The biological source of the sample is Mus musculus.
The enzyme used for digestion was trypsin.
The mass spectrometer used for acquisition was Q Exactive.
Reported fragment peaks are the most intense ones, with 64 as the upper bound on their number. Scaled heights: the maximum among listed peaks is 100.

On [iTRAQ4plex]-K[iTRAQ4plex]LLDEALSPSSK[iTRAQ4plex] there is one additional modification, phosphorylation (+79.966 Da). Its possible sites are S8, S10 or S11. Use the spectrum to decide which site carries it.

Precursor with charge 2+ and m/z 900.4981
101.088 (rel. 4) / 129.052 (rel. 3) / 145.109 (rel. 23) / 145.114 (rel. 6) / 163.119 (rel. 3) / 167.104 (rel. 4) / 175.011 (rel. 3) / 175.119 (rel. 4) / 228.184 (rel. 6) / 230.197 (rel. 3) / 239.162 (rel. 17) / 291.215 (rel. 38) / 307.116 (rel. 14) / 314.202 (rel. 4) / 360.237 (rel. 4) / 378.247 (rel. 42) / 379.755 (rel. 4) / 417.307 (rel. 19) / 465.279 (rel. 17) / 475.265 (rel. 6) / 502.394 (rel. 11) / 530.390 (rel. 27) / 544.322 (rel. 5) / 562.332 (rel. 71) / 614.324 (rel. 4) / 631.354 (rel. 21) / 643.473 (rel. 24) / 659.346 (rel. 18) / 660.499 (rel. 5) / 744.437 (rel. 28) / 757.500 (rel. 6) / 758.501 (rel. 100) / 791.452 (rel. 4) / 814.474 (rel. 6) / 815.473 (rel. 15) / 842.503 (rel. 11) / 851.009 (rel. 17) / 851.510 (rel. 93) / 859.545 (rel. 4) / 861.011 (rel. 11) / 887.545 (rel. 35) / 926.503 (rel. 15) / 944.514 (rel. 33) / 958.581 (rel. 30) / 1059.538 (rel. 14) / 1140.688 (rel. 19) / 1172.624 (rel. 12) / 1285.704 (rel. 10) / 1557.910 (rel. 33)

[iTRAQ4plex]-K[iTRAQ4plex]LLDEALS[Phospho]PSSK[iTRAQ4plex], with S8 as the site. What is seen for y3 at 465.279 and y4 at 562.332 fits S8 and does not fit S10. The signal assigned to y2 at 378.247, y3 at 465.279 and y4 at 562.332 is compatible with S8 and not with S11.

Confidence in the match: 0.99
Ions assigned: 145.11 is whole tag, 291.22 is y1, 360.24 is y2-H2O, 378.25 is y2, 417.31 is b1, 465.28 is y3, 502.39 is a2, 530.39 is b2, 544.32 is y4-H2O, 562.33 is y4, 631.35 is y5-H3PO4, 643.47 is b3, 744.44 is y6-H3PO4, 758.50 is b4, 815.47 is y7-H3PO4, 851.51 is precursor-H3PO4++, 859.55 is a5, 887.55 is b5, 944.51 is y8-H3PO4, 958.58 is b6, 1059.54 is y9-H3PO4, 1140.69 is b8-H3PO4, 1172.62 is y10-H3PO4, 1285.70 is y11-H3PO4